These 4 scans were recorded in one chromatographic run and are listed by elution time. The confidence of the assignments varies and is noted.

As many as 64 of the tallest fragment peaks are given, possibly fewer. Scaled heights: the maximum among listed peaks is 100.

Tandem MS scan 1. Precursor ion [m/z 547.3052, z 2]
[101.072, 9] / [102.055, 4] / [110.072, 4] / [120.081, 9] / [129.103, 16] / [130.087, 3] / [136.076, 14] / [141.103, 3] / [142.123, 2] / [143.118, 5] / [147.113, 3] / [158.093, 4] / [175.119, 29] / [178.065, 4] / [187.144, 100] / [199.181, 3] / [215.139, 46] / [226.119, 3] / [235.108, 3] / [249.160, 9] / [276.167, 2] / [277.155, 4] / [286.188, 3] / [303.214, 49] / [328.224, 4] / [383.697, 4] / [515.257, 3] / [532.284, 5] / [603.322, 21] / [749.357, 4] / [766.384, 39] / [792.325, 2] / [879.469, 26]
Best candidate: TLIYANN[+0.9840]KR
Estimated confidence: confident, 98%
Alternative assignments: none close
Neutral mass: 1092.596 Da
Residues the ladder does not order: T1-L2, N6-N7
Matched peaks:
[101.072, 9] "unknown" / [102.055, 4] "unknown" / [110.072, 4] "unknown" / [120.081, 9] "unknown" / [129.103, 16] "unknown" / [130.087, 3] "unknown" / [136.076, 14] "immonium Y" / [141.103, 3] "unknown" / [142.123, 2] "unknown" / [143.118, 5] "unknown" / [147.113, 3] "unknown" / [158.093, 4] "y(1)-NH3" / [175.119, 29] "y(1)" / [178.065, 4] "unknown" / [187.144, 100] "a(2)" / [199.181, 3] "unknown" / [215.139, 46] "b(2)" / [226.119, 3] "unknown" / [235.108, 3] "internal YA" / [249.160, 9] "internal IY-CO" / [276.167, 2] "unknown" / [277.155, 4] "internal IY" / [286.188, 3] "y(2)-NH3" / [303.214, 49] "y(2)" / [328.224, 4] "b(3)" / [383.697, 4] "y(6)++" / [515.257, 3] "y(4)-NH3" / [532.284, 5] "y(4)" / [603.322, 21] "y(5)" / [749.357, 4] "y(6)-NH3" / [766.384, 39] "y(6)" / [792.325, 2] "unknown" / [879.469, 26] "y(7)"

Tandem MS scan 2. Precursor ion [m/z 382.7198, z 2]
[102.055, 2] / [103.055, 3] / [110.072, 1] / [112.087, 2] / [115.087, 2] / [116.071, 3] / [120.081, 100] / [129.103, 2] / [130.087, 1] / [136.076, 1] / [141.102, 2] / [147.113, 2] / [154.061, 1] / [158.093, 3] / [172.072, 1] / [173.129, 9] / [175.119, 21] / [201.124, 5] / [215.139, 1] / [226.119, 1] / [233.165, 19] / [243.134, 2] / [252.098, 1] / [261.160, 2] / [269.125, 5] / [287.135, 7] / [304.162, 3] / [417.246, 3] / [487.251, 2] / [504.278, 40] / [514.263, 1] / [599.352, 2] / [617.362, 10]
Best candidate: FSLVGNK
Estimated confidence: possible, 50%
Alternative assignments: FLSVGNK (unlikely, 20%); FGVLGGSK (unlikely, 5%)
Neutral mass: 763.425 Da
Matched peaks for the leading candidate:
[102.055, 2] "unknown" / [103.055, 3] "unknown" / [110.072, 1] "unknown" / [112.087, 2] "unknown" / [115.087, 2] "unknown" / [116.071, 3] "unknown" / [120.081, 100] "immonium F" / [129.103, 2] "y(1)-H2O" / [130.087, 1] "y(1)-NH3" / [136.076, 1] "unknown" / [141.102, 2] "unknown" / [147.113, 2] "y(1)" / [154.061, 1] "unknown" / [158.093, 3] "unknown" / [172.072, 1] "internal GN" / [173.129, 9] "internal SL-CO" / [175.119, 21] "unknown" / [201.124, 5] "internal SL" / [215.139, 1] "unknown" / [226.119, 1] "unknown" / [233.165, 19] "unknown" / [243.134, 2] "unknown" / [252.098, 1] "unknown" / [261.160, 2] "unknown" / [269.125, 5] "unknown" / [287.135, 7] "unknown" / [304.162, 3] "unknown" / [417.246, 3] "y(4)" / [487.251, 2] "unknown" / [504.278, 40] "b(5)" / [514.263, 1] "unknown" / [599.352, 2] "y(6)-H2O" / [617.362, 10] "y(6)"

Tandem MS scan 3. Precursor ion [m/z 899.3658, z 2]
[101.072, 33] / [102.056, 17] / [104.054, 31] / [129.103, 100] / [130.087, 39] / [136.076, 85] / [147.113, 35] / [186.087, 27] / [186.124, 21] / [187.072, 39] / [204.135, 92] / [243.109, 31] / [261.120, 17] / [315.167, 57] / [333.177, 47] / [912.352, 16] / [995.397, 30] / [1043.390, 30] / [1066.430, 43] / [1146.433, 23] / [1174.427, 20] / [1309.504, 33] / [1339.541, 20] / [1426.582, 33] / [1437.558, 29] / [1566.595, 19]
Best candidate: none found
Neutral mass: 1796.717 Da

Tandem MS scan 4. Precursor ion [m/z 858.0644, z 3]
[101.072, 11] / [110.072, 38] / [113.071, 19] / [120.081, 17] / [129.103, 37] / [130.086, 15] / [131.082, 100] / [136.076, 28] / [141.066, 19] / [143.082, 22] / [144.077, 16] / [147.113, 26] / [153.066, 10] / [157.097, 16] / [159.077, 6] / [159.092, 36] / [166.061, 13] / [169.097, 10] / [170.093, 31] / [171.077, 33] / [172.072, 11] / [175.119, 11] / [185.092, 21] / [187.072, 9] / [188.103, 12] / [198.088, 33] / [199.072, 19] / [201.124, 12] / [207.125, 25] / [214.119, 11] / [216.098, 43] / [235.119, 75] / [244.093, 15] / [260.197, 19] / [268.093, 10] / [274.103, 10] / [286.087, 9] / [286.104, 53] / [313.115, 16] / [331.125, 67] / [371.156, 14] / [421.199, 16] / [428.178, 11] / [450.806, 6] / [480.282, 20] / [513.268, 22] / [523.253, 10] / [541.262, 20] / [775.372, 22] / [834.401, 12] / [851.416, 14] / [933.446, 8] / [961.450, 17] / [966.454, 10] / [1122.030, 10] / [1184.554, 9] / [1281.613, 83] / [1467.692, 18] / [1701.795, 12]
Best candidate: [+57.0215]-TGDPSGEGLPHWPAFDQNEGYLK
Estimated confidence: probable, 90%
Alternative assignments: none close
Source protein: Carboxylic ester hydrolase (LOC100050685, A0A9L0SFT5)
Neutral mass: 2571.171 Da
Residues the ladder does not order: S5-L9, P10-H11, A14-F15, D16-E19, G20-Y21
Matched peaks:
[101.072, 11] "immonium Q" / [110.072, 38] "immonium H" / [113.071, 19] "unknown" / [120.081, 17] "immonium F" / [129.103, 37] "y(1)-H2O" / [130.086, 15] "y(1)-NH3" / [131.082, 100] "a(1)" / [136.076, 28] "immonium Y" / [141.066, 19] "unknown" / [143.082, 22] "unknown" / [144.077, 16] "unknown" / [147.113, 26] "y(1)" / [153.066, 10] "unknown" / [157.097, 16] "internal PS-CO" / [159.077, 6] "b(1)" / [159.092, 36] "immonium W" / [166.061, 13] "unknown" / [169.097, 10] "internal PA" / [170.093, 31] "unknown" / [171.077, 33] "unknown" / [172.072, 11] "unknown" / [175.119, 11] "unknown" / [185.092, 21] "internal PS" / [187.072, 9] "internal GE" / [188.103, 12] "a(2)" / [198.088, 33] "b(2)-H2O" / [199.072, 19] "unknown" / [201.124, 12] "unknown" / [207.125, 25] "internal PH-CO" / [214.119, 11] "unknown" / [216.098, 43] "b(2)" / [235.119, 75] "internal PH" / [244.093, 15] "internal DQ" / [260.197, 19] "y(2)" / [268.093, 10] "unknown" / [274.103, 10] "internal SGE" / [286.087, 9] "unknown" / [286.104, 53] "unknown" / [313.115, 16] "b(3)-H2O" / [331.125, 67] "b(3)" / [371.156, 14] "internal PSGE" / [421.199, 16] "internal PHW" / [428.178, 11] "b(4)" / [450.806, 6] "unknown" / [480.282, 20] "y(4)" / [513.268, 22] "unknown" / [523.253, 10] "unknown" / [541.262, 20] "internal PSGEGL" / [775.372, 22] "unknown" / [834.401, 12] "y(7)-NH3" / [851.416, 14] "unknown" / [933.446, 8] "unknown" / [961.450, 17] "unknown" / [966.454, 10] "y(8)" / [1122.030, 10] "unknown" / [1184.554, 9] "y(10)" / [1281.613, 83] "y(11)" / [1467.692, 18] "y(12)" / [1701.795, 12] "y(14)"

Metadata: The sample was taken from Equus caballus. Sample conditions: material: synovial fluid; extract: native (no depletion). Proteolysis was carried out with trypsin. These spectra were measured on Q Exactive.